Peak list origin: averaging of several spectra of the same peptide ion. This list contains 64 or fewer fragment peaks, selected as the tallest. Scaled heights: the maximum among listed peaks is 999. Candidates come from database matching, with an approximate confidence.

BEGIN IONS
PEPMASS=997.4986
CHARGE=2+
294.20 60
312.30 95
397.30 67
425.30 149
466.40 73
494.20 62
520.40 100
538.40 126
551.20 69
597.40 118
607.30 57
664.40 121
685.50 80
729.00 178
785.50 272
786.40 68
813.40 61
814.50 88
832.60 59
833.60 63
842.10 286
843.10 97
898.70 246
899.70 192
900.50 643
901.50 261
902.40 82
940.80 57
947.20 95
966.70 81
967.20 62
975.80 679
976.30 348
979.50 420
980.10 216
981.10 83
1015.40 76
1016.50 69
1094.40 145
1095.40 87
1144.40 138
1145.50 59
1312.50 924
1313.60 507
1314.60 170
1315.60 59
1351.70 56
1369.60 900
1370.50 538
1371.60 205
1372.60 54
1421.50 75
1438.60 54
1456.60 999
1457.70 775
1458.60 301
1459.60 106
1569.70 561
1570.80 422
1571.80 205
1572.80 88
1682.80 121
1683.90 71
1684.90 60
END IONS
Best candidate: TPLIISGPAEDSSEMYKR
Chance of being right: 99%
Modifications: none; Theoretical neutral mass: 1992.9826 Da; Taxon: Escherichia coli; Order taken from the database: P8-A9, S13-M15, Y16-R18
Peak labels: 1456.60 [y13]; 1312.50 [y11]; 1369.60 [y12]; 1457.70 [y13 isotope]; 900.50 [y7]; 1569.70 [y14]; 1370.50 [y12 isotope]; 1313.60 [y11 isotope]; 1570.80 [y14 isotope]; 979.50 [b10]; 842.10 [y15++]; 785.50 [y14++]; 901.50 [y7 isotope]; 898.70 [y16++]; 729.00 [y13++]; 425.30 [b4]; 1094.40 [b11]; 1144.40 [y9]; 538.40 [b5]; 664.40 [b7-H2O]; 1682.80 [y15]; 597.40 [a6 or y4]; 520.40 [b5-H2O]; 312.30 [b3]; 947.20 [y17++]; 1095.40 [b11 isotope]; 685.50 [y12++]; 1015.40 [y8]; 466.40 [y3]; 1683.90 [y15 isotope]; 397.30 [a4]; 813.40 [y6]; 294.20 [b3-H2O]; 1145.50 [y9 isotope]; 832.60 [b9-H2O]; 607.30 [b6-H2O]; 1351.70 [y12-H2O]; 1438.60 [y13-H2O]

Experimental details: Biological source: Escherichia coli. Fragmentation = CID. Fragment m/z values are accurate only to about 0.5.